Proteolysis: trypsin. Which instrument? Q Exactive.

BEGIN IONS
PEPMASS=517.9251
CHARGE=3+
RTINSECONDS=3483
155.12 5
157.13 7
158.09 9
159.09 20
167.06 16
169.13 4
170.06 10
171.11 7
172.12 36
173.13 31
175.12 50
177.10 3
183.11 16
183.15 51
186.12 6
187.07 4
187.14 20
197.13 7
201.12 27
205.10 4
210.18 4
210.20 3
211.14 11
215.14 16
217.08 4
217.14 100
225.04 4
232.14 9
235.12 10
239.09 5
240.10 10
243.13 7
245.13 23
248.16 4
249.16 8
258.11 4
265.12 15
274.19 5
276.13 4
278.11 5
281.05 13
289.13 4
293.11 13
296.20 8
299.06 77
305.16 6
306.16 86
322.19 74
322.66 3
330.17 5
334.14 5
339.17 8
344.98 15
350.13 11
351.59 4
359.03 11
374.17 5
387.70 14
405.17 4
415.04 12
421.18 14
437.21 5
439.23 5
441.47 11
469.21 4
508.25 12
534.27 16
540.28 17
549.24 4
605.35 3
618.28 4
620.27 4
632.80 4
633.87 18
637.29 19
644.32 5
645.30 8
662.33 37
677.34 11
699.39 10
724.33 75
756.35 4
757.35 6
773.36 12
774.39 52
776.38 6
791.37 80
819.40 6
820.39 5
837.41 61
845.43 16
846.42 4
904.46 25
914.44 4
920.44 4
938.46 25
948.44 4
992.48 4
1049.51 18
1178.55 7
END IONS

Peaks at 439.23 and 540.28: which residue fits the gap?
Subtraction gives 101.05, which matches the residue mass of threonine (T) (101.05).

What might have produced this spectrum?
PIYEGFAPHTTYR - 98%

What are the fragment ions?
y1 (175.12), y3 (439.23), y4 (540.28), y5 (677.34), y5++ (339.17), y6 (774.39), y6++ (387.70), y7 (845.43), y8 (992.48), y9 (1049.51), y10 (1178.55), b2 (211.14), y1-NH3 (158.09), y5-H2O++ (330.17), y6-NH3 (757.35), a2 (183.15), precursor++ (776.38)

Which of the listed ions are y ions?
y1, y3, y4, y5, y6, y7, y8, y9 and y10.